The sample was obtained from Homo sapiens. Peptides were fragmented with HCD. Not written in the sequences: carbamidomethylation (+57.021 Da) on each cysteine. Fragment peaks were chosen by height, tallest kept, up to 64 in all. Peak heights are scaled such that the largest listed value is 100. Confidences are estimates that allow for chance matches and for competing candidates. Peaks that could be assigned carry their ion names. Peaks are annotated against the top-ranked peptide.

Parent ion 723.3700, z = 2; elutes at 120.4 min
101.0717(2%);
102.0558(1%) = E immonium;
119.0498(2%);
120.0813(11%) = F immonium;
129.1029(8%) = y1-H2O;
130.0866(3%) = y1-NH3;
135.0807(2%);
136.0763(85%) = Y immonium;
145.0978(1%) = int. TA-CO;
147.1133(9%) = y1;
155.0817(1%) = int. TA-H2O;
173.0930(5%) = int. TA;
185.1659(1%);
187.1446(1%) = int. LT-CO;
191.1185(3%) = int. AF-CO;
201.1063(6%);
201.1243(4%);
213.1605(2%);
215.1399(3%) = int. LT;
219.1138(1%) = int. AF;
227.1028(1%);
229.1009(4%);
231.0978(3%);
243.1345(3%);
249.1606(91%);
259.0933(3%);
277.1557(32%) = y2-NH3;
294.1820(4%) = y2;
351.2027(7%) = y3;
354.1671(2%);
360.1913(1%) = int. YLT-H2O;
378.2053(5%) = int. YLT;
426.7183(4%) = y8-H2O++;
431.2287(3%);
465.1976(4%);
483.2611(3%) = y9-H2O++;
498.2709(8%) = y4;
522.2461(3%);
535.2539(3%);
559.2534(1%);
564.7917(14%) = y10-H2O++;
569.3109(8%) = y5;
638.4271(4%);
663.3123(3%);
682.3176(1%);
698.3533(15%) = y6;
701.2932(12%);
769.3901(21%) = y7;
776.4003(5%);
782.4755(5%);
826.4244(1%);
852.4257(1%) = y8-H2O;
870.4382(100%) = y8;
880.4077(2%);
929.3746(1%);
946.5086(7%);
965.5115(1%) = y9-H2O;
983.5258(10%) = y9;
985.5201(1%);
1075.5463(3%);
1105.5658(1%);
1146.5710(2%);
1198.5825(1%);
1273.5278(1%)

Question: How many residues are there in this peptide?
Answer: Peptide length = 13 residues.

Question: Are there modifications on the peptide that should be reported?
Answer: No, there is none to report.

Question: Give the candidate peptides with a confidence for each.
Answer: GNKYLTAEAFGFK (very likely, 90%)

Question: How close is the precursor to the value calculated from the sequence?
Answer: Theory gives m/z 723.3748; the error is then -6.6 ppm.